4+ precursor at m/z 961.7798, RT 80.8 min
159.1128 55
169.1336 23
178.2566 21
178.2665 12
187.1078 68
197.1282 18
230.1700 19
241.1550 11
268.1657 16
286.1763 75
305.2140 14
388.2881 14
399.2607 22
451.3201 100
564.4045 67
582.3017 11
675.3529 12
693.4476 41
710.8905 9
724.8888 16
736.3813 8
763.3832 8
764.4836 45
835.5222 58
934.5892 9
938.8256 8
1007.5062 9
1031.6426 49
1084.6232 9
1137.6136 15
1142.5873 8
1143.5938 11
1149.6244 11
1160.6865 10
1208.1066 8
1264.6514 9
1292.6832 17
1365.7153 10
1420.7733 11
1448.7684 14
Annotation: {"y1 +K[TMTpro]": 451.3201, "y2 +L": 564.4045, "y3 +E": 693.4476, "y4 +A": 764.4836, "y5 +A": 835.5222, "y6 +V": 934.5892, "y7 +P": 1031.6426, "y8 +E": 1160.6865, "y14++": 1084.6232, "b2 +SV": 187.1078, "b3 +V": 286.1763, "b4 +L": 399.2607, "b12": 1292.6832, "b13++ +G": 675.3529, "b14 +V": 1448.7684, "b14++": 724.8888, "b3-H2O": 268.1657, "b7-H2O": 736.3813, "a2": 159.1128, "a14": 1420.7733, "VP-CO internal": 169.1336, "VP internal": 197.1282, "intact tag": 305.2140}
Rank 1: SVVLMSHLGRPDGVPMPDK[TMTpro]YSLEPVAAELK[TMTpro] (0.99)
Modifications: a TMTpro tag on K19 and a TMTpro tag on K30
Chemical formula: C160[13C]14H285N39[15N]4O49S2
Calculated mass: 3843.0924 Da
Precursor mass error: -0.6 ppm
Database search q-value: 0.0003
Measured neutral mass: 3843.090 Da

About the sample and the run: Sample species: Mus musculus. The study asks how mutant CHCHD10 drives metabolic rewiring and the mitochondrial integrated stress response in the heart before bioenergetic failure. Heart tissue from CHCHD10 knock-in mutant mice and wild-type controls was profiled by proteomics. Sample details: material: heart. The digesting enzyme was trypsin. Instrument used: Orbitrap Fusion Lumos. Fragmentation used: HCD.